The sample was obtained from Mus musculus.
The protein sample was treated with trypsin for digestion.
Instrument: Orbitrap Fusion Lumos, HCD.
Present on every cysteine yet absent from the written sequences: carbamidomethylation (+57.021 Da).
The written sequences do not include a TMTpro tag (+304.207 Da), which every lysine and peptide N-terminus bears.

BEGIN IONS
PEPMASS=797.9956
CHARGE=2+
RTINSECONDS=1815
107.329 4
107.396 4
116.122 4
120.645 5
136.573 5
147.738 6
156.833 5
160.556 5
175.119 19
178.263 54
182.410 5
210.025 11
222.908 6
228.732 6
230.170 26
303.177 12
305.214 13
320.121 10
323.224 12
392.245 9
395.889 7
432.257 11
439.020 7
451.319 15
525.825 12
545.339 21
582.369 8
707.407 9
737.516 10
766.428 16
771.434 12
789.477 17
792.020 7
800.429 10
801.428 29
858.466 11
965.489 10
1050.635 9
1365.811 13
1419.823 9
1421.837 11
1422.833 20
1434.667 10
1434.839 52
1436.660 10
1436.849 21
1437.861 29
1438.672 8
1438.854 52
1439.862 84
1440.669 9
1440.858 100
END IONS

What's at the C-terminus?
It is arginine (R).

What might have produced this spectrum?
KSPEIISGR
Probability: 98%

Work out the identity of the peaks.
- y5, 545.34
- y1, 175.12
- p-NH3++, 789.48
- whole tag, 305.21
- y7, 771.43
- b4++, 525.83
- y8, 858.47
- y4, 432.26
- b1, 737.52
- b4, 1050.64
- b5++, 582.37

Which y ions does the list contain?
y1, y4, y5, y7 and y8.

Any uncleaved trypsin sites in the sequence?
The number of missed sites is 1: after K1.